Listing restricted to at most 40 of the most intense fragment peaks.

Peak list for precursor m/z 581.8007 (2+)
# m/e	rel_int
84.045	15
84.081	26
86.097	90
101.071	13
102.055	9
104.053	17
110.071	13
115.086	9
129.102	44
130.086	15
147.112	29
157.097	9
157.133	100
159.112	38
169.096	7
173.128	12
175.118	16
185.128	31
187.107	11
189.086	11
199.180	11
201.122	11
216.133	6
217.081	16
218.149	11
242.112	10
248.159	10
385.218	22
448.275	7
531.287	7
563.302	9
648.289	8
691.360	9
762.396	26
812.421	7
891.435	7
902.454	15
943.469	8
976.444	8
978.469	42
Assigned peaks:
147.11 → y1
248.16 → y2
448.28 → y4
563.30 → y5
691.36 → y6
762.40 → y7
891.44 → y8
978.47 → y9
185.13 → b2
129.10 → y1-H2O
130.09 → y1-NH3
157.13 → a2
173.13 → int. IS-CO
189.09 → int. SE-CO
201.12 → int. IS
217.08 → int. SE
84.05 → immonium E-H2O
84.08 → immonium K-NH3
86.10 → immonium L/I
101.07 → immonium Q
102.06 → immonium E
Possible sequences:
- AISEAQDSITK	99%
Formula: C48H83N13O20
Error: -0.8 ppm
Intensity explained: 70%
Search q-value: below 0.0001
Protein's organism: Sparus aurata
Residues the ladder does not order: A1-I2, S8-I9

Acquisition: The sample was prepared from Sparus aurata. The sample: material: skin mucus; treatment: hypoxia. Protein cleavage by trypsin. Spectra from Q Exactive.